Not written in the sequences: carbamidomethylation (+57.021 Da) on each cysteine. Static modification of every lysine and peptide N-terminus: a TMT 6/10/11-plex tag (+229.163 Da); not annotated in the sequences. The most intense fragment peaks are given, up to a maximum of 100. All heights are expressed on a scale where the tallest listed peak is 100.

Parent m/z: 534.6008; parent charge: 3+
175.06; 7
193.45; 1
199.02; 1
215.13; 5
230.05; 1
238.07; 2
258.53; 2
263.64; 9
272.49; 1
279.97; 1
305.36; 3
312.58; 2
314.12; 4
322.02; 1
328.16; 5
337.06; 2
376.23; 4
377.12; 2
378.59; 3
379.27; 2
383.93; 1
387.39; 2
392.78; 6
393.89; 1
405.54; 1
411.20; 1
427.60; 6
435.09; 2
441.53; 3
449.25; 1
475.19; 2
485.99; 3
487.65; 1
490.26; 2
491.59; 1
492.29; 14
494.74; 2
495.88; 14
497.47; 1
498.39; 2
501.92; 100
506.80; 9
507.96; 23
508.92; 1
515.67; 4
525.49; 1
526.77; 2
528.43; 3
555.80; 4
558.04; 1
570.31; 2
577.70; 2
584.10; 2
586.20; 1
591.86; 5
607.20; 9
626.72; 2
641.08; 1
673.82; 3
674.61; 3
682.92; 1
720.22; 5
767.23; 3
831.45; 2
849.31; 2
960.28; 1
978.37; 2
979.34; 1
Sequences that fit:
1) RAS[+79.9663]EELDGLFR - firm
Modified residues: phosphorylation on S3; Elemental formula: C63[13C]4H110N18[15N]O24P; Precursor error: -0.5 ppm; Explained intensity: 58%; Taxon: Homo sapiens
Identified fragments:
| m/z | ion |
|---|---|
| 175.06 | y_1 |
| 263.64 | b_3-98(2+) |
| 328.16 | b_4-98(2+) |
| 392.78 | b_5-98(2+) |
| 435.09 | y_3 |
| 441.53 | b_5(2+) |
| 475.19 | y_4-17 |
| 492.29 | y_4 |
| 501.92 | precursor-98(3+) |
| 506.80 | b_7-98(2+) |
| 555.80 | b_7(2+) |
| 591.86 | b_9-98(2+) |
| 607.20 | y_5 |
| 720.22 | y_6 |
| 849.31 | y_7 |
| 978.37 | y_8 |
| 979.34 | y_8 13C |

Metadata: The specimen is from Homo sapiens. The experiment used Orbitrap Fusion as its mass spectrometer. MS2 resolution: low (0.5 m/z tolerance).